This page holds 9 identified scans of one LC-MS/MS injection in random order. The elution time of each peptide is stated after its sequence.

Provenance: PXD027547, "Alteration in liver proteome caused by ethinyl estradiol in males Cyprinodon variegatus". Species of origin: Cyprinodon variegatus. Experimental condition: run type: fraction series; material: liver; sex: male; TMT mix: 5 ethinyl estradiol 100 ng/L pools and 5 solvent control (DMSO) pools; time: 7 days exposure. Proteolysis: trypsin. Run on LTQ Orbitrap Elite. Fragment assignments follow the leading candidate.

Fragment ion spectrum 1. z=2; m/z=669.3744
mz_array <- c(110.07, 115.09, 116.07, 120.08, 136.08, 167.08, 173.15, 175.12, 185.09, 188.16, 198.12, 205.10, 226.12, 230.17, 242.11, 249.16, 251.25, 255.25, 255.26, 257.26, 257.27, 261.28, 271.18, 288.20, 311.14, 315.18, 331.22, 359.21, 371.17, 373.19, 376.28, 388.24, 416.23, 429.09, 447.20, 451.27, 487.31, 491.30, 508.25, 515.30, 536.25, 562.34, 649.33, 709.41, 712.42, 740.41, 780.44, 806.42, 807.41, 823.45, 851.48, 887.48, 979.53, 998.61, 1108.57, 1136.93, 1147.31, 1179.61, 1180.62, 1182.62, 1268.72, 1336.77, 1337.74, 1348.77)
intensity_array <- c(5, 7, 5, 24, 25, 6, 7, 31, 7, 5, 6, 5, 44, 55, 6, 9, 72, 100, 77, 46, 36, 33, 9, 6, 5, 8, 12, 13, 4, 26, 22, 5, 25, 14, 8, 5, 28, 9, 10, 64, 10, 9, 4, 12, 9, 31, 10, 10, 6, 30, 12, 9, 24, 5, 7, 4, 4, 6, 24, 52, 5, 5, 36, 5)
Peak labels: 175.12 y1 | 288.20 y2 | 451.27 y3 | 823.45 y6 | 979.53 y8 | 359.21 b1 | 416.23 b2 | 515.30 b3 | 740.41 b5 | 887.48 b6 | 271.18 y2-NH3 | 806.42 y6-NH3 | 331.22 a1 | 388.24 a2 | 487.31 a3 | 712.42 a5 | 1337.74 parent | 373.19 int(PQF) | 536.25 int(PQFY) | 649.33 int(PQFYI) | 120.08 imm(F) | 136.08 imm(Y) | 230.17 cleaved tag
Candidate: [TMT6plex]-EGVPQFYIR (prob. 99%)
RT: 112.6 min

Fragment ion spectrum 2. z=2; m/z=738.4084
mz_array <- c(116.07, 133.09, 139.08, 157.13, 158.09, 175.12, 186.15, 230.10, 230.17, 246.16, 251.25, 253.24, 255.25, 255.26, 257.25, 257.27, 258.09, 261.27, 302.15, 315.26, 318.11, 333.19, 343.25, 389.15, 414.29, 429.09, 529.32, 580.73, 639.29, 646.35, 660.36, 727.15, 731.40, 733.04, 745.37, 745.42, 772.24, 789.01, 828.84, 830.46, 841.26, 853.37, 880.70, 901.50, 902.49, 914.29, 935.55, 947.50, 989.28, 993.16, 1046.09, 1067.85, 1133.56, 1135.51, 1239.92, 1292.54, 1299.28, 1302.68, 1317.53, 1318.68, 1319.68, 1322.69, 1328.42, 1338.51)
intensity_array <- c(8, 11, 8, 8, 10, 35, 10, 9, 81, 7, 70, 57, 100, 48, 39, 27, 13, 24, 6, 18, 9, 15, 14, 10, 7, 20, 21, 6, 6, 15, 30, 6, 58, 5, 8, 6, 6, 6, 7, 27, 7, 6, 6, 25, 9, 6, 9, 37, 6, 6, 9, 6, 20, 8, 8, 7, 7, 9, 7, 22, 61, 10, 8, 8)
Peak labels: 175.12 y1 | 246.16 y2 | 333.19 y3 | 646.35 y6 | 745.42 y7 | 947.50 y9 | 1133.56 y11 | 343.25 b1 | 414.29 b2 | 529.32 b3 | 660.36 b4 | 731.40 b5 | 830.46 b6 | 901.50 b7 | 158.09 y1-NH3 | 315.26 a1 | 302.15 int(MAV) | 318.11 int(ADM) | 389.15 int(ADMA) | 230.17 cleaved tag
Candidate: [TMT6plex]-LADMAVAIESAR (prob. 99%)
RT: 139.0 min

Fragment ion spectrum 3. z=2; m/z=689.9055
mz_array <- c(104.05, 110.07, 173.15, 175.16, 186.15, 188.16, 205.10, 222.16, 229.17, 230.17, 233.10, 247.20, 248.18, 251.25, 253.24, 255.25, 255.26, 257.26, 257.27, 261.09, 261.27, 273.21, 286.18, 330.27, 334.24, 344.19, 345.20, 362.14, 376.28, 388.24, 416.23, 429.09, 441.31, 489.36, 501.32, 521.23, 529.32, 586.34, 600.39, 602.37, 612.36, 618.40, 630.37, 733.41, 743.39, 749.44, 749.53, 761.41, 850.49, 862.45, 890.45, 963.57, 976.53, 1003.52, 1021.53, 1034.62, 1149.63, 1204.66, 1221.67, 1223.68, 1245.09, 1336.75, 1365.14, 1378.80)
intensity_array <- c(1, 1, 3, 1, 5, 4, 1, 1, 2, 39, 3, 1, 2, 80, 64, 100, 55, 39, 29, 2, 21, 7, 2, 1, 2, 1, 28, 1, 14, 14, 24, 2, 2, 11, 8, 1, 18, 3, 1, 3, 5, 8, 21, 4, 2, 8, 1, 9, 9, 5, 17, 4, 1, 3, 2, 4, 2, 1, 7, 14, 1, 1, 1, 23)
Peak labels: 376.28 y1 | 489.36 y2 | 618.40 y3 | 749.44 y4 | 850.49 y5 | 963.57 y6 | 1034.62 y7 | 345.20 b1 | 416.23 b2 | 529.32 b3 | 630.37 b4 | 761.41 b5 | 890.45 b6 | 600.39 y3-H2O | 612.36 b4-H2O | 743.39 b5-H2O | 388.24 a2 | 501.32 a3 | 602.37 a4 | 733.41 a5 | 862.45 a6 | 1378.80 parent | 286.18 int(ALT) | 362.14 int(TME) | 104.05 imm(M) | 230.17 cleaved tag
Candidate: [TMT6plex]-DALTMELK[TMT6plex] (prob. 99%)
RT: 115.7 min

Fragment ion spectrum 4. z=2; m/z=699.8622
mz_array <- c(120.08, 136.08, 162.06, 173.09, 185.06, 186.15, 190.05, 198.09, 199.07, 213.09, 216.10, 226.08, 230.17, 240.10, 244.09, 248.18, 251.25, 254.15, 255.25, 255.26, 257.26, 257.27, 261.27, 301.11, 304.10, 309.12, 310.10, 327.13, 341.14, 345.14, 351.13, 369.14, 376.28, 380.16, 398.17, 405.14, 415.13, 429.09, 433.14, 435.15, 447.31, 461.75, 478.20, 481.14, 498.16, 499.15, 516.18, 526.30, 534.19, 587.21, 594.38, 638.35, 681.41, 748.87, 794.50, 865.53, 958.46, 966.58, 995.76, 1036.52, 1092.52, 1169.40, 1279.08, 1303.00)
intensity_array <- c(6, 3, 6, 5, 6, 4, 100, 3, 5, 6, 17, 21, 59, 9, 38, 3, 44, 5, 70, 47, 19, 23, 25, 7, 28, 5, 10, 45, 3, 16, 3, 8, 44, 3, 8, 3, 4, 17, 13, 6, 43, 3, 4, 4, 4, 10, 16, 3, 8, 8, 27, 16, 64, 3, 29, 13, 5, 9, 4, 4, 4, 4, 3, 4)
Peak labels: 376.28 y1 | 447.31 y2 | 594.38 y3 | 681.41 y4 | 794.50 y5 | 865.53 y6 | 966.58 y7 | 190.05 b1 | 304.10 b2 | 433.14 b3 | 534.19 b4 | 240.10 b2-CH4SO | 369.14 b3-CH4SO | 415.13 b3-H2O | 516.18 b4-H2O | 587.21 b5-H2O | 162.06 a1 | 405.14 a3 | 173.09 int(TA) | 216.10 int(NE-CO) | 226.08 int(NE-H2O) | 244.09 int(NE) | 327.13 int(NET-H2O) | 345.14 int(NET) | 120.08 imm(F) | 230.17 cleaved tag
Candidate: [Acetyl]-M[Oxidation]NETAISFAK[TMT6plex] (prob. 99%)
RT: 118.8 min

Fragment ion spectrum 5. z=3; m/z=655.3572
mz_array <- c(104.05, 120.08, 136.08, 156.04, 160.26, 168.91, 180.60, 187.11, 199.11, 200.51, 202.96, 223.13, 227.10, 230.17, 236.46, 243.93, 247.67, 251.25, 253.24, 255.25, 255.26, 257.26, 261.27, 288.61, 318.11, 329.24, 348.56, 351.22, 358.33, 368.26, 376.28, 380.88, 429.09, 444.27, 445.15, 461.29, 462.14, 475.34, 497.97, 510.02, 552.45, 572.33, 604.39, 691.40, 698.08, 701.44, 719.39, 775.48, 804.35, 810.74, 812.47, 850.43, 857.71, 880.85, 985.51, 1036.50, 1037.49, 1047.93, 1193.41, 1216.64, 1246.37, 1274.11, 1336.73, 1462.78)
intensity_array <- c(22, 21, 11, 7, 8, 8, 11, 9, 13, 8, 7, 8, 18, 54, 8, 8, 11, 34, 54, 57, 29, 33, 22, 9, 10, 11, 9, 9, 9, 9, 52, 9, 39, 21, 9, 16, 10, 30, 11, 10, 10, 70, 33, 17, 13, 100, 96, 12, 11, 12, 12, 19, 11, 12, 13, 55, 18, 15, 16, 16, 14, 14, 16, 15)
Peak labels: 376.28 y1 | 475.34 y2 | 604.39 y3 | 701.44 y4 | 351.22 y4^2 | 329.24 b1 | 444.27 b2 | 572.33 b3 | 719.39 b4 | 850.43 b5 | 1036.50 b7 | 812.47 y5-NH3 | 691.40 a4 | 199.11 int(PE-CO) | 227.10 int(PE) | 318.11 int(MAD) | 104.05 imm(M) | 120.08 imm(F) | 230.17 cleaved tag
Candidate: [TMT6plex]-VDQFMADVQPEVK[TMT6plex] (prob. 99%)
RT: 140.5 min

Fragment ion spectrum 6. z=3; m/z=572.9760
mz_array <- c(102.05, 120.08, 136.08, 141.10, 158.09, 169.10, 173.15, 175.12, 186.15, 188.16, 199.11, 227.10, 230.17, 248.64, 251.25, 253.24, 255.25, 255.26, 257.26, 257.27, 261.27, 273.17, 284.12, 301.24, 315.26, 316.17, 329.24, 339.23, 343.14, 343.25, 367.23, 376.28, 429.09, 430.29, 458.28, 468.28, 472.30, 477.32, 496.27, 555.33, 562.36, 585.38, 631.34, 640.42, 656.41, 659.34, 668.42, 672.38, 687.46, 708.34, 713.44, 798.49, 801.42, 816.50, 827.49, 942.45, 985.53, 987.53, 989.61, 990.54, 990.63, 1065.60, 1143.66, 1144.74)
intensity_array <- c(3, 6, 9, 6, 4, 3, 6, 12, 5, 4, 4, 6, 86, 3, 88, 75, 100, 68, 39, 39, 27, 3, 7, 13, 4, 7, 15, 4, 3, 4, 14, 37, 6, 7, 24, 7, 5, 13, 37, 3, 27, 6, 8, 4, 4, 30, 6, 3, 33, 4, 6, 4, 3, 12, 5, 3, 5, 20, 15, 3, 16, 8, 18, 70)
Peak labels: 376.28 y1 | 562.36 y2 | 367.23 b1 | 496.27 b2 | 248.64 b2^2 | 659.34 b3 | 942.45 b6 | 273.17 y2-NH3^2 | 339.23 a1 | 468.28 a2 | 631.34 a3 | 102.05 imm(E) | 136.08 imm(Y) | 230.17 cleaved tag
Candidate: [TMT6plex]-HEYPEGNVWK[TMT6plex] (prob. 99%)
RT: 80.0 min

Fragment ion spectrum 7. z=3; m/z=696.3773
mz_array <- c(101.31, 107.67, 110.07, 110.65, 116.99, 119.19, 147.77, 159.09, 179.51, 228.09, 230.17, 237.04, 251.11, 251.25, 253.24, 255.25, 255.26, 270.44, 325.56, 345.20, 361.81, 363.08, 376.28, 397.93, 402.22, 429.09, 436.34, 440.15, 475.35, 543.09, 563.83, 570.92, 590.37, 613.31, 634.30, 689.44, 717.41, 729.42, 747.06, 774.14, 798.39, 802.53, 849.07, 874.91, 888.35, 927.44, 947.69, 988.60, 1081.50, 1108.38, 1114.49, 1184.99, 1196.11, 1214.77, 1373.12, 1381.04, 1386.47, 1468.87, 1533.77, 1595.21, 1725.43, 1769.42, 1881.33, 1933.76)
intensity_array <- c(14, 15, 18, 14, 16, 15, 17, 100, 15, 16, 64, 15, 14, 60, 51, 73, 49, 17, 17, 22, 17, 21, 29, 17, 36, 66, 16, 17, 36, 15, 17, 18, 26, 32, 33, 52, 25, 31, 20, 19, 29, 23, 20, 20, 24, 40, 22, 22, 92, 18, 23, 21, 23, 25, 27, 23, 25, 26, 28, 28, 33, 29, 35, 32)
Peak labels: 376.28 y1 | 475.35 y2 | 590.37 y3 | 689.44 y4 | 802.53 y5 | 988.60 y6 | 345.20 b1 | 402.22 b2 | 613.31 b4 | 798.39 b6 | 927.44 b7 | 159.09 imm(W) | 230.17 cleaved tag
Candidate: [TMT6plex]-DGPNGQEATWIVDVK[TMT6plex] (prob. 99%)
RT: 131.8 min

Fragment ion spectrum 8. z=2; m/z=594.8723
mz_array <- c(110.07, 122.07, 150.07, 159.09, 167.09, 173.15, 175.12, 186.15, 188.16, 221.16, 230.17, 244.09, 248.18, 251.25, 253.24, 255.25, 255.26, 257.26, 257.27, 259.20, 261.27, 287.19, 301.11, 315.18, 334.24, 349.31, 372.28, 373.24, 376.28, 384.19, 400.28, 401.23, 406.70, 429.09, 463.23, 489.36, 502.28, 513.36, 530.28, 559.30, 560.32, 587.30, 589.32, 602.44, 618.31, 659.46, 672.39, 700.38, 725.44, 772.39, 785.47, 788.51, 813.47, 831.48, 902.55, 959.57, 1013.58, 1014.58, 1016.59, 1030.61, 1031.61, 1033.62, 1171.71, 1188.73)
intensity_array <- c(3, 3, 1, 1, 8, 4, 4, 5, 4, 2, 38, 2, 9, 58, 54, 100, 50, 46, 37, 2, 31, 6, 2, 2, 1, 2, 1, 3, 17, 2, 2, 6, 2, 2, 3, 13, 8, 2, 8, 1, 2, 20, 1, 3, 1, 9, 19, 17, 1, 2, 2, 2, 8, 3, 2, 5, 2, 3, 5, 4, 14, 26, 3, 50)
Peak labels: 376.28 y1 | 489.36 y2 | 602.44 y3 | 659.46 y4 | 788.51 y5 | 902.55 y6 | 287.19 b1 | 401.23 b2 | 530.28 b3 | 587.30 b4 | 700.38 b5 | 813.47 b6 | 259.20 a1 | 373.24 a2 | 502.28 a3 | 559.30 a4 | 672.39 a5 | 785.47 a6 | 1188.73 parent | 230.17 cleaved tag
Candidate: [TMT6plex]-GNEGILK[TMT6plex] (prob. 99%)
RT: 77.5 min

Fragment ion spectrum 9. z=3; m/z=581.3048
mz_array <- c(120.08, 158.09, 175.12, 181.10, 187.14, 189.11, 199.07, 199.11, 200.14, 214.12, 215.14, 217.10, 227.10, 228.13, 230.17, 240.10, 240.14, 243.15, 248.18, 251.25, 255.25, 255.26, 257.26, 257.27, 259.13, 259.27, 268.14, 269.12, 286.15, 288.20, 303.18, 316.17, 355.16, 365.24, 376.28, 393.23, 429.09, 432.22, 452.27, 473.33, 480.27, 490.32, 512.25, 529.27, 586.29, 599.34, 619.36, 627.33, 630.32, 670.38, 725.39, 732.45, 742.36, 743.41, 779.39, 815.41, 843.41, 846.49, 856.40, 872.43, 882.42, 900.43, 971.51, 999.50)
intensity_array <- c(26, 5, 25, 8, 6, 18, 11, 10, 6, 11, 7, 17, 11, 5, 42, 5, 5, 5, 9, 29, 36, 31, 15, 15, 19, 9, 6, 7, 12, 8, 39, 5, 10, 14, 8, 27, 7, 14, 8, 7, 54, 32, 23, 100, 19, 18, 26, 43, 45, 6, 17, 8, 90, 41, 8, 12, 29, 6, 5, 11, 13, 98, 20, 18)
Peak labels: 175.12 y1 | 303.18 y2 | 432.22 y3 | 529.27 y4 | 630.32 y5 | 743.41 y6 | 393.23 b1 | 480.27 b2 | 627.33 b3 | 742.36 b4 | 843.41 b5 | 900.43 b6 | 999.50 b7 | 158.09 y1-NH3 | 286.15 y2-NH3 | 512.25 y4-NH3 | 725.39 y6-H2O | 882.42 b6-H2O | 365.24 a1 | 452.27 a2 | 599.34 a3 | 815.41 a5 | 872.43 a6 | 971.51 a7 | 181.10 int(TP-H2O) | 187.14 int(LT-CO) | 199.11 int(TP) | 215.14 int(LT) | 227.10 int(PE) | 355.16 int(PEQ) | 120.08 imm(F) | 230.17 cleaved tag
Candidate: [TMT6plex]-YSFDTGVLTPEQR (prob. 99%)
RT: 120.8 min